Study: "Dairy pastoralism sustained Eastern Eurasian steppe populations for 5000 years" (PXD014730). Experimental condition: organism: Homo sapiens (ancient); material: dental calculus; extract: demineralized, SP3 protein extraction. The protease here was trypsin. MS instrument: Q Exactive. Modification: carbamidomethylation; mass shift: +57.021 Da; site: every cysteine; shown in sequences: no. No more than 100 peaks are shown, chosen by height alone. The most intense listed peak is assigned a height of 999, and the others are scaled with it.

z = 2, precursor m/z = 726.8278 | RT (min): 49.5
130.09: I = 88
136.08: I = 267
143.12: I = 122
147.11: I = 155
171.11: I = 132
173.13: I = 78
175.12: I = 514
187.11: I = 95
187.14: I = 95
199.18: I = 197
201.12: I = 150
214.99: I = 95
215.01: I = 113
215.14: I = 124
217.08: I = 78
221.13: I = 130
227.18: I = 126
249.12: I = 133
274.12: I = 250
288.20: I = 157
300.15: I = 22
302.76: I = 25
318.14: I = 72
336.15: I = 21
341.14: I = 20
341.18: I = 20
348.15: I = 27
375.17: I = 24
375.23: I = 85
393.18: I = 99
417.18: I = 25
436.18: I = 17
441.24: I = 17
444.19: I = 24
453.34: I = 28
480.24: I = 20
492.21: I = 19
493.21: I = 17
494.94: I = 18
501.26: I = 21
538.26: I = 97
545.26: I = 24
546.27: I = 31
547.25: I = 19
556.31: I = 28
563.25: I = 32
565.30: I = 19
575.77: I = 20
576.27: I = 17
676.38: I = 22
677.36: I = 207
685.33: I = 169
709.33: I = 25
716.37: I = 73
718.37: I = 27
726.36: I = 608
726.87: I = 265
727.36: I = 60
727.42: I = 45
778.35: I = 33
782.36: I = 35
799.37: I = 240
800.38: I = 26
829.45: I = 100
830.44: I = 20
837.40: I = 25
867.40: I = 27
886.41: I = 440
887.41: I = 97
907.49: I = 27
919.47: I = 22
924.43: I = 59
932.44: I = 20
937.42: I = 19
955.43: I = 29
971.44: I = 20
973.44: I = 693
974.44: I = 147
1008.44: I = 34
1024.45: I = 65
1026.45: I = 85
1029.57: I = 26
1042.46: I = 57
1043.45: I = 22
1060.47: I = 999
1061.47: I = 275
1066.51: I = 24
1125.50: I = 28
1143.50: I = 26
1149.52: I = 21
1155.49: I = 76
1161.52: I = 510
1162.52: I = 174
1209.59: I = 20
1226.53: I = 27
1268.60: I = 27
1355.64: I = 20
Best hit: GSFTSSSNFM(diox)SIR
Conf.: high
Precursor mass error: +4.1 ppm; Explained intensity: 57%; Cleavages seen: 10 of 12; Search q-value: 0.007; Observed mass: 1451.641 Da; Order taken from the database: G1-F3
Annotation: 173.13 SI-CO internal; 175.12 y1; 201.12 SI internal; 221.13 FT-CO internal; 249.12 FT internal; 274.12 b3-H2O; 288.20 y2; 318.14 SFT-H2O internal; 336.15 SFT internal; 375.17 b4-H2O; 375.23 y3; 393.18 b4; 436.18 SSNF internal; 538.26 y4; 685.33 y5; 799.37 y6; 800.38 y6 iso1; 886.41 y7; 887.41 y7 iso1; 955.43 y8-H2O; 973.44 y8; 974.44 y8 iso1; 1042.46 y9-H2O; 1043.45 y9-NH3; 1060.47 y9; 1061.47 y9 iso1; 1143.50 y10-H2O; 1161.52 y10; 1162.52 y10 iso1